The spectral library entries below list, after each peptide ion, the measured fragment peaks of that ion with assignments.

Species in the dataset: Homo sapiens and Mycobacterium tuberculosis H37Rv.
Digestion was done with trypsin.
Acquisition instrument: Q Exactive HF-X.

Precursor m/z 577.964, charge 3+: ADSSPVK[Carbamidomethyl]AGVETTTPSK
102.055 158 imm E
110.072 361
115.087 79
120.081 119
129.066 73 int AG
129.102 615 y1-H2O
130.086 250 y1-NH3
133.061 130
136.076 82
141.066 329
141.102 99
147.077 85
147.113 399 y1
157.061 136
159.076 348 a2
169.097 158
169.134 265 int PV-CO
185.092 78 int SP
186.124 346
187.071 640 b2
195.076 62
197.129 100 int PV
213.087 80
234.145 98 y2
256.093 260 b3-H2O
258.144 106 y5-H2O^2+
272.088 84
274.103 119 b3
276.155 66
297.119 109
298.103 97
313.187 70 y3-H2O
315.129 151
325.114 143
331.197 810 y3
343.124 237 b4-H2O
363.188 100
378.141 204
382.245 116 int PVK[Carbamidomethyl]
384.224 104
432.245 155 y4
457.751 106
464.760 66
533.294 86 y5
568.781 71
569.287 76
588.316 310 y11^2+
609.371 62 int PVK[Carbamidomethyl]AGV
634.341 220 y6
637.852 98 y12^2+
664.354 174
677.372 100 y13-H2O^2+
684.345 131
686.378 999 y13^2+
716.374 90
729.895 112 y14^2+
763.384 195 y7
773.410 166 y15^2+
777.435 117
816.911 116
919.475 241 y9
990.511 360 y10
1041.561 80
1175.630 144 y11
Probability: 0.90

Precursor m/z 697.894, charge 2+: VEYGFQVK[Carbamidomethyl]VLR
101.071 142 imm Q
102.055 145 imm E
105.066 57
110.072 482
115.087 63
120.081 999 imm F
129.066 57
129.102 547
130.065 60
130.086 219
133.043 117
136.076 549 imm Y
141.102 83
143.118 71
147.113 298
155.118 76
156.077 117
159.092 182
159.113 58
162.091 67
169.097 87
170.060 108
173.128 64
175.119 367 y1
183.113 62
185.165 73
187.107 83
199.072 59
201.123 312 a2
207.113 182
216.098 93
226.083 68
226.119 73
229.118 284 b2
235.107 69
237.123 59
239.150 85
240.134 69
244.093 121
244.165 96
258.145 113
272.172 61
288.203 72 y2
376.220 79
387.271 74 y3
418.228 71
473.794 85 y7^2+
502.306 126 y8^2+
572.388 172 y4
583.838 287 y9^2+
586.333 61
625.386 79
639.355 60 y10-H2O^2+
671.456 189 y5
680.283 66
737.383 106
755.358 65
799.515 237 y6
836.452 97
928.432 58
946.583 131 y7
972.440 59
1003.605 360 y8
1166.669 378 y9
Probability: 0.90

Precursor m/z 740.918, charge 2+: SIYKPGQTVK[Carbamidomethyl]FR
102.055 12
110.071 42
120.081 14 imm F
129.102 461
130.086 22
136.075 293 imm Y
140.070 17
147.112 32
173.128 119 a2
175.119 44 y1
185.092 15
186.123 12
201.123 126 b2
213.087 10
246.090 12
247.143 27
275.138 17
284.171 11
290.145 10
292.165 295 int YK
319.164 20
322.188 11 y2
364.186 38 b3
401.214 20
407.228 46
495.279 92 y8^2+
507.303 16 y3
550.815 14 y9-NH3^2+
559.326 100 y9^2+
578.268 84
589.333 12 b5
606.371 13 y4
640.857 43 y10^2+
707.418 25 y5
732.405 13 precursor-NH3^2+
815.439 12
835.477 13 y6
892.498 58 y7
971.541 10 y8-H2O
972.525 36 y8-NH3
989.550 999 y8
1117.644 58 y9
1280.708 47 y10
Probability: 0.90

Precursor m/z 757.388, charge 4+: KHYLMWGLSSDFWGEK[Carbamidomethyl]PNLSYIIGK
101.071 82
102.055 151 imm E
103.055 58
104.053 211 imm M
110.071 266 imm H
115.087 54
120.081 999 imm F
129.102 540 y1-H2O
130.065 144
130.086 174 y1-NH3
132.081 56
136.075 568 imm Y
141.102 110
143.118 276 int GL-CO
147.112 241 y1
158.092 50
159.091 511 imm W
159.112 91 y3^2+
169.097 102
171.112 94 int GL
173.092 58
173.128 67 int LS-CO
175.118 100
185.165 85
186.123 170 y2-H2O
187.107 102 y2-NH3
201.123 87 int LS
204.134 294 y2
215.138 51
221.128 110
226.155 64
231.112 154
235.107 79 int DF-CO
237.123 88
244.108 66 int WG
244.165 180
249.123 98
249.159 54 int YL-CO
258.145 60 int GLS
259.107 61
263.102 49 int DF
272.087 50 int SSD-H2O
277.154 53 int YL
290.098 80 int SSD
317.218 202 y3
373.150 119 int WGE
430.301 64 y4
458.727 53 b7^2+
487.239 76
555.267 86
595.354 50 y10^2+
673.347 57 b5
680.396 57 y6
688.379 151 y12^2+
730.370 87
781.423 133 y13^2+
809.453 52
916.446 143 b7
970.988 58
973.469 79
1000.002 50
1004.575 333 y9
1029.531 54 b8
1375.774 48
Probability: 0.85

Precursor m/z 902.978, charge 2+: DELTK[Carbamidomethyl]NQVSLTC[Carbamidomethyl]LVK
101.071 156 imm Q
102.055 115 imm E
110.072 999
120.081 377
129.102 729 y1-H2O
130.086 336 y1-NH3
133.043 183 imm C(cam)
136.076 423
140.071 124
141.102 300
147.113 544 y1
169.097 324
173.128 216
175.119 436
185.092 114
185.165 319 int LV-CO
186.124 516
187.144 745 int LT-CO
213.160 132 int LV
215.139 266 int LT
217.082 253 a2
245.077 931 b2
246.181 402 y2
255.145 162
270.145 426
272.172 208
284.160 118
287.171 193 int TK[Carbamidomethyl]
290.146 134
298.679 114
358.161 296 b3
359.265 215 y3
375.169 125 int LTC[Carbamidomethyl]
385.256 127
459.208 210 b4
460.287 166
499.299 138
519.296 281 y4
596.351 414
620.343 333 y5
626.317 128 b5-H2O
634.826 116 b11-H2O^2+
645.318 206
660.406 113
673.876 278 y11^2+
694.849 144
710.394 261
724.402 242 y12^2+
733.428 160 y6
758.367 215 b6
780.942 200 y13^2+
820.460 774 y7
825.421 113
886.426 301 b7
894.467 235 precursor-NH3^2+
919.527 420 y8
940.454 197
985.495 367 b8
1030.566 130 y9-NH3
1047.588 367 y9
1072.527 143 b9
1161.630 831 y10
1346.749 239 y11
1447.808 150
Probability: 0.90